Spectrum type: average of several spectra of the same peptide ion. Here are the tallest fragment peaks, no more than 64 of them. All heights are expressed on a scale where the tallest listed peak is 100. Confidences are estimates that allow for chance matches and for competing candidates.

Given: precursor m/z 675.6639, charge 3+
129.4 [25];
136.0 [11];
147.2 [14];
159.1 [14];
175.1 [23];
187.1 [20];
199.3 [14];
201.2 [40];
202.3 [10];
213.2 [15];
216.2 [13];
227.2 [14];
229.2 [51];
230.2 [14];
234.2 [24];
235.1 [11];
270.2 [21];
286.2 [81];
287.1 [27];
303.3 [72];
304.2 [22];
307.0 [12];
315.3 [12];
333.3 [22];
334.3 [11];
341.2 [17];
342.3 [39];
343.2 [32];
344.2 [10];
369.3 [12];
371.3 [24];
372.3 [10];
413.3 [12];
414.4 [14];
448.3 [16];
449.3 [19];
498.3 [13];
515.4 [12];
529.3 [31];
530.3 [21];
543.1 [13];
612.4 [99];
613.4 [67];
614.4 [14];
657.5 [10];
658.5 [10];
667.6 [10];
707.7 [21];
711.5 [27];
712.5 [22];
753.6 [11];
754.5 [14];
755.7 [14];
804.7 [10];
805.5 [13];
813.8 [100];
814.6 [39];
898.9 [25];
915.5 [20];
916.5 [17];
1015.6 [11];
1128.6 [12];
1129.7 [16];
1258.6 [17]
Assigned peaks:
175.1 y(1)+
303.3 y(2)+
515.4 y(4)+
612.4 y(5)+
711.5 y(6)+
1129.7 y(10)+
1258.6 y(11)+
813.8 y(15)++
898.9 y(17)++
229.2 b(2)+
286.2 b(3)+
498.3 y(4)-NH3+
201.2 a(2)+
543.1 b(11)++ or y(15)+++
707.7 b(14)++ or y(13)++
Candidates:
  VEGLPDGVESTN[Deamidated]DVPPDKR 99%
Molecular formula: C85H137N23O34
Order taken from the database: V1-E2, P5-V8, S10-D13, P16-D17

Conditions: Material from Zea mays was analysed. Spectra were acquired by HCD fragmentation. Fragment masses are of low resolution, good to about 0.5 m/z.